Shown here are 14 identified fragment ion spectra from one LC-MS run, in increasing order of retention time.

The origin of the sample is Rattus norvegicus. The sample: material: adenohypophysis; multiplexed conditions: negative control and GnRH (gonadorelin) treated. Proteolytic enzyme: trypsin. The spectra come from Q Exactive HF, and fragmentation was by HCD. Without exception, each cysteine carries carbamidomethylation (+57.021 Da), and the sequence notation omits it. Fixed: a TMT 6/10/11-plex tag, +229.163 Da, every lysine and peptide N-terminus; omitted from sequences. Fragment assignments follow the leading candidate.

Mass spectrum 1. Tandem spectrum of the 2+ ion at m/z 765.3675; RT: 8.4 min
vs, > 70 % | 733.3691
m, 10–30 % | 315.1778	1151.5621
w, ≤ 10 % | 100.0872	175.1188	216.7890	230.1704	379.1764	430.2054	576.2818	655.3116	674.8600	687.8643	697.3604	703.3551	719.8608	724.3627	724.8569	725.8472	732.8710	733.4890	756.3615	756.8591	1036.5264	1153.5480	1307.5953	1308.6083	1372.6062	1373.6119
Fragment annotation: y1 = 175.1188 | y3 = 379.1764 | b4 = 1036.5264 | b5 = 1151.5621 | b5++ = 576.2818 | y3-CH4SO = 315.1778 | y4-CH4SO = 430.2054 | p-CH4SO++ = 733.3691 | p-H2O++ = 756.3615 | p-NH3++ = 756.8591 | whole tag = 230.1704
Peptide call: KCCEDGM[Oxidation]R - 0.90
Bond coverage: 3 of 7

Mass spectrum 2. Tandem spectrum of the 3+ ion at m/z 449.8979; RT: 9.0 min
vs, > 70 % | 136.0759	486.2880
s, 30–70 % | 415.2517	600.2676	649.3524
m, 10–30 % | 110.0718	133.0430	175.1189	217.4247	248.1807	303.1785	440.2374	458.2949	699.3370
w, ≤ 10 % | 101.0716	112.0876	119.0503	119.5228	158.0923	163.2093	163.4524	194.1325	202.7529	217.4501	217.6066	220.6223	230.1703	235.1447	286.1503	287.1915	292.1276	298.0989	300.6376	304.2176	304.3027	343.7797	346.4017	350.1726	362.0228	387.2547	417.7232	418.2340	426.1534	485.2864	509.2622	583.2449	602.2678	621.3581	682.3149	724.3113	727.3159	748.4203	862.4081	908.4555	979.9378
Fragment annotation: y1 = 175.1189 | y2 = 303.1785 | y3 = 440.2374 | y3++ = 220.6223 | y4 = 600.2676 | y4++ = 300.6376 | y5 = 699.3370 | y5++ = 350.1726 | y6 = 862.4081 | b1 = 287.1915 | b2 = 415.2517 | b3 = 486.2880 | b4 = 649.3524 | b5 = 748.4203 | b6 = 908.4555 | y1-NH3 = 158.0923 | y2-NH3 = 286.1503 | y4-NH3 = 583.2449 | y4-NH3++ = 292.1276 | y5-NH3 = 682.3149 | a2 = 387.2547 | a3 = 458.2949 | a4 = 621.3581 | int. CH = 298.0989 | int. CHQ = 426.1534 | immonium Q = 101.0716 | immonium H = 110.0718 | immonium R-NH3 = 112.0876 | immonium C(cam) = 133.0430 | immonium Y = 136.0759 | whole tag = 230.1703
Peptide call: GQAYVCHQR - 0.99
Bond coverage: 8 of 8

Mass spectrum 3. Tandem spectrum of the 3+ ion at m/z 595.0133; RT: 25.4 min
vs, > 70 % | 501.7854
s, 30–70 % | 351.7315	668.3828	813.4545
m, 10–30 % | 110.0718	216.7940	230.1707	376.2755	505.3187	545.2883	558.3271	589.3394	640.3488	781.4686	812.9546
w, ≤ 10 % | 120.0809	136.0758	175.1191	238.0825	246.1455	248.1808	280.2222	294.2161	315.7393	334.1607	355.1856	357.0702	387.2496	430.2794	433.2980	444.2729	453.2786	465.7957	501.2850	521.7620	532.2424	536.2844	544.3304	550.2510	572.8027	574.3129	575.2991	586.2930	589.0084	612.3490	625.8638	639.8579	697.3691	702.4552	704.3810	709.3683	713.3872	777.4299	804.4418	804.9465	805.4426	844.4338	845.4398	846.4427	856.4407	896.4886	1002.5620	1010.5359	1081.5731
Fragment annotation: y1 = 376.2755 | y2 = 505.3187 | y3 = 668.3828 | y4 = 781.4686 | y5 = 896.4886 | y6 = 1010.5359 | y7 = 1081.5731 | b1++ = 294.2161 | b2 = 702.4552 | b2++ = 351.7315 | b3++ = 387.2496 | b4++ = 444.2729 | b5 = 1002.5620 | b5++ = 501.7854 | b6++ = 558.3271 | b7++ = 639.8579 | b8++ = 704.3810 | p-H2O+++ = 589.0084 | p-NH3+++ = 589.3394 | immonium Y = 136.0758 | whole tag = 230.1707
Peptide call: KDANDIYEK - 0.99
Bond coverage: 8 of 8

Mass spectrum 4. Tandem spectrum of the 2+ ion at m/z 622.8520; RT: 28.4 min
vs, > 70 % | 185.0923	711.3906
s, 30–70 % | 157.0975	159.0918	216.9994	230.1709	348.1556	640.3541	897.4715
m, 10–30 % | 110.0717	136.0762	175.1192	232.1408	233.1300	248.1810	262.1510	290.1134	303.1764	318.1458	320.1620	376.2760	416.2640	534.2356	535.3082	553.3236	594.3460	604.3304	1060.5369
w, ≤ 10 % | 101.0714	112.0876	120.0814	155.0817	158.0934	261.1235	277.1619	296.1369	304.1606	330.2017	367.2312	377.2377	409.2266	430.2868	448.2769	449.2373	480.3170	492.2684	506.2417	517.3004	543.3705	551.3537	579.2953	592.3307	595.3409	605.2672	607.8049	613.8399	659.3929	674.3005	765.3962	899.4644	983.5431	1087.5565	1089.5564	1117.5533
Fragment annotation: y1 = 175.1192 | y2 = 262.1510 | y7 = 765.3962 | b1 = 367.2312 | b2 = 480.3170 | b3 = 551.3537 | b7 = 983.5431 | y1-NH3 = 158.0934 | p-H2O++ = 613.8399 | immonium H = 110.0717 | immonium R-NH3 = 112.0876 | immonium F = 120.0814 | whole tag = 230.1709
Peptide call: HIAFIGDSR - 0.90
Bond coverage: 5 of 8

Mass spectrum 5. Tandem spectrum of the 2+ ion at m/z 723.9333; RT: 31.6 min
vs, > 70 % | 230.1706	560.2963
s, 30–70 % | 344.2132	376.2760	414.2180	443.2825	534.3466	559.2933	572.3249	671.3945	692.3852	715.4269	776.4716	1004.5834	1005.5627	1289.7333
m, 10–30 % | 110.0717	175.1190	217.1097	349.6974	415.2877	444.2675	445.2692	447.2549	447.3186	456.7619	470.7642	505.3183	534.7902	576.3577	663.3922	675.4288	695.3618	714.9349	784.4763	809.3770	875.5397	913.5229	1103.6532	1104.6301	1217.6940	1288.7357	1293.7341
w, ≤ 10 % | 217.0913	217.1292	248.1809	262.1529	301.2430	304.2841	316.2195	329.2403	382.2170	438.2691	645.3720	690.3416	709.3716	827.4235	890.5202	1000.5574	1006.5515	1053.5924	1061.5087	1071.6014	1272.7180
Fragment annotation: y1 = 376.2760 | y2 = 447.3186 | y3 = 534.3466 | y4 = 663.3922 | y5 = 776.4716 | y6 = 875.5397 | y6++ = 438.2691 | y7 = 1004.5834 | y8 = 1103.6532 | b1 = 344.2132 | b2 = 443.2825 | b3 = 572.3249 | b4 = 671.3945 | b5 = 784.4763 | b6 = 913.5229 | b7 = 1000.5574 | b8 = 1071.6014 | y4-H2O = 645.3720 | b8-H2O = 1053.5924 | a1 = 316.2195 | a2 = 415.2877 | p-H2O++ = 714.9349 | p-NH3++ = 715.4269 | whole tag = 230.1706
Peptide call: NVEVIESAK - 0.99
Bond coverage: 8 of 8

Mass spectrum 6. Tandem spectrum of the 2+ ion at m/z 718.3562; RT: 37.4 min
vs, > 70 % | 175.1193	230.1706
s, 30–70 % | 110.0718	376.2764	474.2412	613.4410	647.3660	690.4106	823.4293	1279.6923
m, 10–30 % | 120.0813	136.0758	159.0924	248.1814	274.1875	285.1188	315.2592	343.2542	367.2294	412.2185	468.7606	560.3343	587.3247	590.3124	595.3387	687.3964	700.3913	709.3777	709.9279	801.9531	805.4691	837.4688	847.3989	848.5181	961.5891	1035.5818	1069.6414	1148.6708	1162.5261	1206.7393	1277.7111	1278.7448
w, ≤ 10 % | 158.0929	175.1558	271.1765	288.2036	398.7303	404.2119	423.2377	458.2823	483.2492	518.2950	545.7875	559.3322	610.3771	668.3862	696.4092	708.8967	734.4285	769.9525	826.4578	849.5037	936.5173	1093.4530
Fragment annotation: y1 = 175.1193 | y2 = 274.1875 | y8 = 1093.4530 | b1 = 343.2542 | b3 = 590.3124 | b5 = 847.3989 | b7 = 1162.5261 | y1-NH3 = 158.0929 | a1 = 315.2592 | immonium W = 159.0924 | whole tag = 230.1706
Peptide call: LCSPCWEVR - 0.99
Bond coverage: 5 of 8
Further peaks fit a co-eluting peptide: HNNLDLVIIR, charge 2, m/z 718.43; its peaks: y2 = 288.2036 | y5 = 613.4410 | b5 = 823.4293 | b7 = 1035.5818 | y9 = 1069.6414

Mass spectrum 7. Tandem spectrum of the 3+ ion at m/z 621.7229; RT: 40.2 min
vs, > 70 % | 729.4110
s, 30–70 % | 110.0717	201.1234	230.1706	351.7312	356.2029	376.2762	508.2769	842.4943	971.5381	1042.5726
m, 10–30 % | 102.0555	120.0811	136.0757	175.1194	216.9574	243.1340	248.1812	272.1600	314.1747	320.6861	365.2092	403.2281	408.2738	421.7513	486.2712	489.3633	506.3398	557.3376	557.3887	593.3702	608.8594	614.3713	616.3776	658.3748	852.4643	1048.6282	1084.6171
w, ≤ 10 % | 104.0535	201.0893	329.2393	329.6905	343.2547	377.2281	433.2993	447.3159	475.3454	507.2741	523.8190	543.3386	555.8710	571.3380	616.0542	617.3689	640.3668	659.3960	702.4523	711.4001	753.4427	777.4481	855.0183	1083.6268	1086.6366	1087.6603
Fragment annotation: y1 = 175.1194 | y5 = 616.3776 | y6 = 753.4427 | y6++ = 377.2281 | y9 = 1048.6282 | b2 = 702.4523 | b2++ = 351.7312 | b3++ = 408.2738 | b5++ = 506.3398 | b6++ = 555.8710 | p-NH3+++ = 616.0542 | immonium H = 110.0717 | whole tag = 230.1706
Peptide call: KDIPVVHQLLSR - 0.95
Bond coverage: 6 of 11

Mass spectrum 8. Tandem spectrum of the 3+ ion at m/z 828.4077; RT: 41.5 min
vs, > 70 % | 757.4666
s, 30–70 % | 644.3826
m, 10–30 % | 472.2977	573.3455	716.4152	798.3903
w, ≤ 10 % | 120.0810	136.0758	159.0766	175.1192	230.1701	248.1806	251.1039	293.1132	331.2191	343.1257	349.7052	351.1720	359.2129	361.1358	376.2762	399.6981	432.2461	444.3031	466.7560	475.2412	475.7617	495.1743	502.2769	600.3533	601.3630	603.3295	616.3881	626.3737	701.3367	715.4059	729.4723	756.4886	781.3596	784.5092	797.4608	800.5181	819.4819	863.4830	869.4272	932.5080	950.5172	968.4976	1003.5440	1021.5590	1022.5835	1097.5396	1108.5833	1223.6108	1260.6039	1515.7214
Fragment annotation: y1 = 175.1192 | y3 = 475.2412 | y5 = 701.3367 | y5++ = 351.1720 | y6 = 798.3903 | y6++ = 399.6981 | y7 = 869.4272 | y8 = 968.4976 | y9 = 1097.5396 | y10 = 1260.6039 | b4 = 603.3295 | b5 = 716.4152 | b6 = 863.4830 | b7 = 950.5172 | b8 = 1021.5590 | b9 = 1108.5833 | b10 = 1223.6108 | b12 = 1515.7214 | y6-NH3 = 781.3596 | b7-H2O = 932.5080 | b8-H2O = 1003.5440 | int. SASD = 361.1358 | int. SDYE = 495.1743 | immonium F = 120.0810 | immonium Y = 136.0758 | whole tag = 230.1701
Peptide call: NSATLFSASDYEVAPPEYHR - 0.99
Bond coverage: 14 of 19

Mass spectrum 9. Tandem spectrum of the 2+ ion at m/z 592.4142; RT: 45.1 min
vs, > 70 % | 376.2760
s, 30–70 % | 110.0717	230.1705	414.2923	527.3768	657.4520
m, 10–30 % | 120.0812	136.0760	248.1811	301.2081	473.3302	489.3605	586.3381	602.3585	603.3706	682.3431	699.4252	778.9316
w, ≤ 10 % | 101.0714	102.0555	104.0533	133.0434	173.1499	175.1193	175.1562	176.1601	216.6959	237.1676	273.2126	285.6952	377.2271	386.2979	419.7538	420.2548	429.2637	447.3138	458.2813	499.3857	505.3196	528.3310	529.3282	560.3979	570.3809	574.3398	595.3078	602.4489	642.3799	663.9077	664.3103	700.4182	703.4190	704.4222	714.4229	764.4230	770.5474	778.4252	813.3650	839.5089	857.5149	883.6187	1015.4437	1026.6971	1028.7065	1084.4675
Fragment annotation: y1 = 376.2760 | y2 = 447.3138 | y3 = 560.3979 | y4 = 657.4520 | y6 = 883.6187 | b1 = 301.2081 | b2 = 414.2923 | b3 = 527.3768 | a1 = 273.2126 | a2 = 386.2979 | a3 = 499.3857 | whole tag = 230.1705
Peptide call: ALIPLAK - 0.98
Bond coverage: 6 of 6

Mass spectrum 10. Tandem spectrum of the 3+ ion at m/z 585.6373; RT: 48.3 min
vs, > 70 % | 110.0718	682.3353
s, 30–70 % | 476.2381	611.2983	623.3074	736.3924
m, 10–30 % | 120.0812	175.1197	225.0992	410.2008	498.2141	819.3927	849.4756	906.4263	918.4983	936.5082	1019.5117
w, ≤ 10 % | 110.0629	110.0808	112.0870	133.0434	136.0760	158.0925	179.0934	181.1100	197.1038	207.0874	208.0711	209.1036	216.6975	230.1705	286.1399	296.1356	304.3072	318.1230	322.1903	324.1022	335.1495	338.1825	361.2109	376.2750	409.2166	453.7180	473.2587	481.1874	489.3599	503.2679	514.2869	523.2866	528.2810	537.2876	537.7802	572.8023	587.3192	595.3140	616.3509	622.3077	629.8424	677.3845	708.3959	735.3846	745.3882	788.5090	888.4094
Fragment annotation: y1 = 175.1197 | y2 = 335.1495 | y3 = 498.2141 | y4 = 611.2983 | y5 = 682.3353 | y6 = 819.3927 | y6++ = 410.2008 | y7 = 906.4263 | y7++ = 453.7180 | y8 = 1019.5117 | b1 = 361.2109 | b2 = 476.2381 | b3 = 623.3074 | b4 = 736.3924 | b5 = 849.4756 | b6 = 936.5082 | b7++ = 537.2876 | b8++ = 572.8023 | y1-NH3 = 158.0925 | y2-NH3 = 318.1230 | y3-NH3 = 481.1874 | y7-H2O = 888.4094 | b6-H2O = 918.4983 | b7-H2O++ = 528.2810 | a3 = 595.3140 | a4 = 708.3959 | int. HA-CO = 181.1100 | int. SH-CO = 197.1038 | int. SH-H2O = 207.0874 | int. HA = 209.1036 | int. SH = 225.0992 | int. SHA = 296.1356 | int. HAL = 322.1903 | int. YC = 324.1022 | int. LSH = 338.1825 | immonium H = 110.0718 | immonium R-NH3 = 112.0870 | immonium F = 120.0812 | immonium C(cam) = 133.0434 | immonium Y = 136.0760 | whole tag = 230.1705
Peptide call: MDFILSHALYCR - 0.99
Bond coverage: 11 of 11

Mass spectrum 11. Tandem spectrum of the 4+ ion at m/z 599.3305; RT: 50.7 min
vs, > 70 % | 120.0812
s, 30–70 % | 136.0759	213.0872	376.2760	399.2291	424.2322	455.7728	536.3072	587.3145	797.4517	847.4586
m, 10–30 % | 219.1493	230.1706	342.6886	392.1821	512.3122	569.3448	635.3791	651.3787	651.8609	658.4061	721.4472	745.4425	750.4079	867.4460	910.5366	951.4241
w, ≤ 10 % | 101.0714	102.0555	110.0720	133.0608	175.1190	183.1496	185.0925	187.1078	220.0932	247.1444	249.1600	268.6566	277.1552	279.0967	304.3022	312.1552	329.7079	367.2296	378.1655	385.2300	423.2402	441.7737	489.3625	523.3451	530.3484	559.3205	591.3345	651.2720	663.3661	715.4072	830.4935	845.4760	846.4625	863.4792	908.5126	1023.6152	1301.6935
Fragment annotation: y1 = 376.2760 | y2 = 536.3072 | y2++ = 268.6566 | y3 = 635.3791 | y4 = 750.4079 | y5 = 847.4586 | y5++ = 424.2322 | b1 = 367.2296 | b3 = 587.3145 | b4++ = 342.6886 | b5 = 797.4517 | b5++ = 399.2291 | b6 = 910.5366 | b6++ = 455.7728 | b7 = 1023.6152 | b7++ = 512.3122 | b9 = 1301.6935 | a3 = 559.3205 | int. PD-CO = 185.0925 | int. PD = 213.0872 | int. VF-CO = 219.1493 | int. VF = 247.1444 | int. LY-CO = 249.1600 | int. LY = 277.1552 | int. YD = 279.0967 | int. PDV = 312.1552 | int. YDV = 378.1655 | int. LYD = 392.1821 | int. PLILYD = 715.4072 | immonium H = 110.0720 | immonium F = 120.0812 | immonium Y = 136.0759 | whole tag = 230.1706
Peptide call: HGYPLILYDVFPDVCK - 0.99
Bond coverage: 12 of 15

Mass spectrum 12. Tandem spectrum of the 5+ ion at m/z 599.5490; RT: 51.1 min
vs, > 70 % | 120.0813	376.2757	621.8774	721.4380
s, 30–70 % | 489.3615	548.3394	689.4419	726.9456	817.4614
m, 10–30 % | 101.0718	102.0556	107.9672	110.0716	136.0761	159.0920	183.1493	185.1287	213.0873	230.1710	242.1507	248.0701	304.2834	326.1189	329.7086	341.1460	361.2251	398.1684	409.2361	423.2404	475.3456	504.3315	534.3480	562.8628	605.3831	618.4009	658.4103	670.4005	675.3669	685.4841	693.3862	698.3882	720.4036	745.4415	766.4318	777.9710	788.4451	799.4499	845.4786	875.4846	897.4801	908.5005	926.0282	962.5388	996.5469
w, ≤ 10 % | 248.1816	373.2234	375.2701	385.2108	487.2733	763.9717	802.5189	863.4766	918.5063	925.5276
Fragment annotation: y1 = 376.2757 | y2 = 504.3315 | y3 = 605.3831 | y4 = 720.4036 | y5 = 817.4614 | y5++ = 409.2361 | y6 = 918.5063 | b8++ = 548.3394 | b9++ = 621.8774 | b10++ = 670.4005 | b11++ = 726.9456 | b16++ = 925.5276 | y5-H2O = 799.4499 | int. PAGD = 341.1460 | int. PAGDG = 398.1684 | immonium Q = 101.0718 | immonium E = 102.0556 | immonium F = 120.0813 | whole tag = 230.1710 | b16++ 13C = 926.0282
Peptide call: ERPISLGIFPLPAGDGLLTPDTQK - 0.90
Bond coverage: 11 of 23

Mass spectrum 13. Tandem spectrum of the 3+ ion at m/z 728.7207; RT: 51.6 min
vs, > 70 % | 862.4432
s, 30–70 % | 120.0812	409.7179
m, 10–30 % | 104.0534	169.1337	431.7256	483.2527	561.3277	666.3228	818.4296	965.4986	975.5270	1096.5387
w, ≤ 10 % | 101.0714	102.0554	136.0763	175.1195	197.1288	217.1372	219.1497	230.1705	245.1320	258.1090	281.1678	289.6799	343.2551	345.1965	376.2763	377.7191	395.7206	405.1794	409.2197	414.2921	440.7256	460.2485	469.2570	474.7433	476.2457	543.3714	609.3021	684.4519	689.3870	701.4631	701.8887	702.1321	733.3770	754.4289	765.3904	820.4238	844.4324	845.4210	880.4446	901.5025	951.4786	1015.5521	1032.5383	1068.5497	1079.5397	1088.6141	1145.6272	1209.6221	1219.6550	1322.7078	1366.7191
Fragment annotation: y1 = 175.1195 | y3 = 409.2197 | y5 = 609.3021 | y6 = 666.3228 | y7 = 765.3904 | y8 = 862.4432 | y8++ = 431.7256 | y9 = 975.5270 | y10 = 1088.6141 | y11 = 1219.6550 | y12 = 1366.7191 | b1 = 343.2551 | b2 = 414.2921 | b3 = 561.3277 | b4 = 689.3870 | b5 = 818.4296 | b6 = 965.4986 | b7 = 1096.5387 | b8 = 1209.6221 | b9 = 1322.7078 | y8-H2O = 844.4324 | y8-NH3 = 845.4210 | b5-CH4SO = 754.4289 | b6-CH4SO = 901.5025 | b7-CH4SO = 1032.5383 | b8-CH4SO = 1145.6272 | a7 = 1068.5497 | int. PV-CO = 169.1337 | int. PV = 197.1288 | int. MI-CO = 217.1372 | int. MI = 245.1320 | int. QE = 258.1090 | int. QEF = 405.1794 | immonium Q = 101.0714 | immonium E = 102.0554 | immonium M = 104.0534 | immonium F = 120.0812 | whole tag = 230.1705
Peptide call: LAM[Oxidation]QEFMILPVGAESFR - 0.99
Bond coverage: 14 of 16

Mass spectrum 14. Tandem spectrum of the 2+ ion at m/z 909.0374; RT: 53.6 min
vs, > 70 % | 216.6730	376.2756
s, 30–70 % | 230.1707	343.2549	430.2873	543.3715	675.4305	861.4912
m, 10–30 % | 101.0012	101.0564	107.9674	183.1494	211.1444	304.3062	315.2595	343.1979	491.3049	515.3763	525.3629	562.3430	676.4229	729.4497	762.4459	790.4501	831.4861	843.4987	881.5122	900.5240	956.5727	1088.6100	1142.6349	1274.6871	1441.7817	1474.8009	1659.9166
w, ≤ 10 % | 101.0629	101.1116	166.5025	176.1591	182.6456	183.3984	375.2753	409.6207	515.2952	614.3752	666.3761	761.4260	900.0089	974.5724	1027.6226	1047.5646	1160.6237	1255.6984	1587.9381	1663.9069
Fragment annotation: y1 = 376.2756 | y2 = 491.3049 | y3 = 562.3430 | y4 = 675.4305 | y5 = 790.4501 | y6 = 861.4912 | y7 = 974.5724 | y8 = 1088.6100 | y9 = 1274.6871 | y11 = 1474.8009 | b1 = 343.2549 | b2 = 430.2873 | b3 = 543.3715 | b4 = 729.4497 | b5 = 843.4987 | b6 = 956.5727 | b7 = 1027.6226 | b8 = 1142.6349 | b11 = 1441.7817 | b3-H2O = 525.3629 | a1 = 315.2595 | a3 = 515.3763 | p-NH3++ = 900.5240 | whole tag = 230.1707
Peptide call: LSIWNIADIADK - 0.99
Bond coverage: 11 of 11